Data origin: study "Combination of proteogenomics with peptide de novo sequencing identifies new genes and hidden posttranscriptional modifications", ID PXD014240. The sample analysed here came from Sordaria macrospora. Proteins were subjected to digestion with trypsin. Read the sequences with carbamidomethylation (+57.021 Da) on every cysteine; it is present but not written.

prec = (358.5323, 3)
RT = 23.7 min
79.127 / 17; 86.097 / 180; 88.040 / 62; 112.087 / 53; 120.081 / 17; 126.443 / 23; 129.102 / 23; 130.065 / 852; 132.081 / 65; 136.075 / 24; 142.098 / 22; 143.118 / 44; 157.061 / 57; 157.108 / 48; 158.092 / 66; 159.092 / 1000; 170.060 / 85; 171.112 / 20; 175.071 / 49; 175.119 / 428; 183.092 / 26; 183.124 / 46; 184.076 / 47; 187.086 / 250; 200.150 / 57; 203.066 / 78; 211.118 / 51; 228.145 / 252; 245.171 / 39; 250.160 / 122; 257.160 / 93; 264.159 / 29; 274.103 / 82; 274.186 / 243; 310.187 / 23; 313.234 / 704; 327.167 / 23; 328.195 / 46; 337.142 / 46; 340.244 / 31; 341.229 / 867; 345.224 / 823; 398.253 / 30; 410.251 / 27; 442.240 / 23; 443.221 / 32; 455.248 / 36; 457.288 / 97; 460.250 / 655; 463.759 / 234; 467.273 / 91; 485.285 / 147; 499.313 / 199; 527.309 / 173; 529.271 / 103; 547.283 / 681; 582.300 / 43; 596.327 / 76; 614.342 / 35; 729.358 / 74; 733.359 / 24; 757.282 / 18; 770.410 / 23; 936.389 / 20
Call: RAIWSDAVR
ID confidence: 99%
Mods: none; Calculated monoisotopic mass: 1072.5778 Da; Mass error: -2.5 ppm; Bonds covered: 7 of 8; Observed mass: 1072.575 Da
Explained peaks: 86.10: L/I immonium | 88.04: D immonium | 112.09: R-NH3 immonium | 143.12: int AV-CO | 157.11: y1-H2O | 158.09: y1-NH3 | 159.09: W immonium | 171.11: int AV | 175.07: int SD-CO | 175.12: y1 | 200.15: a2 | 203.07: int SD | 211.12: b2-NH3 | 228.15: b2 | 257.16: y2-NH3 | 264.16: b4++ | 274.10: int SDA | 274.19: y2 | 313.23: a3 | 328.20: y3-NH3 | 341.23: b3 | 345.22: y3 | 442.24: y4-H2O | 443.22: y4-NH3 | 460.25: y4 | 499.31: a4 | 527.31: b4 | 529.27: y5-H2O | 547.28: y5 | 596.33: b5-H2O | 614.34: b5 | 733.36: y6